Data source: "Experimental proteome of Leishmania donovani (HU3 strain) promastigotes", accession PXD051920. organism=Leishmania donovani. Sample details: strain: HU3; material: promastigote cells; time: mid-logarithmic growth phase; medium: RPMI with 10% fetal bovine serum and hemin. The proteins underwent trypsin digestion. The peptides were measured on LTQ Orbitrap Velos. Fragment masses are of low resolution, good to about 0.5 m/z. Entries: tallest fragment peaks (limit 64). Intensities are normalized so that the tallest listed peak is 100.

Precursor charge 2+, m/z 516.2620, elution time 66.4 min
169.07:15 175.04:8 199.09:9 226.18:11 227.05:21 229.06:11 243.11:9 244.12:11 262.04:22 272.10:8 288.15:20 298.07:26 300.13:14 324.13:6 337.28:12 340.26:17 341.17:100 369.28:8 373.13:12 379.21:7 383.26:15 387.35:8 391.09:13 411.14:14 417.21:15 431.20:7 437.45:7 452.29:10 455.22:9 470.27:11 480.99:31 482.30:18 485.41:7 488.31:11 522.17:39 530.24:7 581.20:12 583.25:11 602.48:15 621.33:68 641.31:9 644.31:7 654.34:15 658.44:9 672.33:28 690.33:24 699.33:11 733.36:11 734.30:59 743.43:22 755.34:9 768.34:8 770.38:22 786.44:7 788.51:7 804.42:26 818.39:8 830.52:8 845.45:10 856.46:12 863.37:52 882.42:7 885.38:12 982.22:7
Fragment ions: 621.33 y_5, 734.30 y_6, 863.37 y_7, 522.17 y_4, 480.99 y_8²⁺, 298.07 b_3, 770.38 b_7, 262.04 y_2, 169.07 b_2, 411.14 b_4, 391.09 y_3, 885.38 b_8, 373.13 y_3-H2O, 244.12 y_2-H2O, 641.31 b_6
Interpretation: APELVMEDK - 0.99
Elemental formula: C44H74N10O16S
Error: +8.7 ppm
Explained intensity: 38%
Backbone bonds with an ion: 8 of 8
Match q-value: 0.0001
Neutral mass: 1030.509 Da
Residues the ladder does not order: none